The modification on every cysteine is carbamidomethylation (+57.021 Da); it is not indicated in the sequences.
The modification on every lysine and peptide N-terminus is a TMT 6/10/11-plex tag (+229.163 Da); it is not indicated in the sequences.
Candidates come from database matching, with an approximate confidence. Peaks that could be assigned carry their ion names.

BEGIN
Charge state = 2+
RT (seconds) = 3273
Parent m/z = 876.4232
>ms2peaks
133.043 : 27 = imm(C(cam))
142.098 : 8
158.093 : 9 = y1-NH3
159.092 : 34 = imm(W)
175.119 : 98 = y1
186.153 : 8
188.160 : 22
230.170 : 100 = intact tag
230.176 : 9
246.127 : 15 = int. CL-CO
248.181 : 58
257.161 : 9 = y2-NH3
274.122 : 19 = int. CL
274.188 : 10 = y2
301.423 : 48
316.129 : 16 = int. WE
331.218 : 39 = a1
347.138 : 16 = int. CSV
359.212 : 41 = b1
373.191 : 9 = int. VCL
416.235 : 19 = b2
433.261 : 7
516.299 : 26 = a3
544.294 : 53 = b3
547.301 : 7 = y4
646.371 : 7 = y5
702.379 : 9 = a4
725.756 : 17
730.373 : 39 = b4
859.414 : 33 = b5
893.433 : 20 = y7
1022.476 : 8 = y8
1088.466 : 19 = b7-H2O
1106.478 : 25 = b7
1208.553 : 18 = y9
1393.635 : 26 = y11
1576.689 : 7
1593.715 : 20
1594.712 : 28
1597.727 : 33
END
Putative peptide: EGQWECSVCLVR
Confidence: 0.99
Modified residues: only the fixed ones
Intensity explained: 74%
Bonds covered: 9 of 11
Organism: Mus musculus
Precursor neutral mass: 1750.832 Da
Order not fixed by the main ion series: C6-S7, C9-L10

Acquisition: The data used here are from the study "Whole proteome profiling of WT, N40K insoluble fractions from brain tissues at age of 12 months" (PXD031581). In terms of species, the sample is from Mus musculus. Sample details: run type: fraction series; material: hippocampus; time: 12 months of age; extract: RIPA-insoluble fraction (8 M urea, 2% SDS); tmt mix: wild type and N40K transgenic; fraction: 35. Cleavage enzyme: trypsin. Mass spectrometer: Q Exactive HF. Fragmentation method: HCD.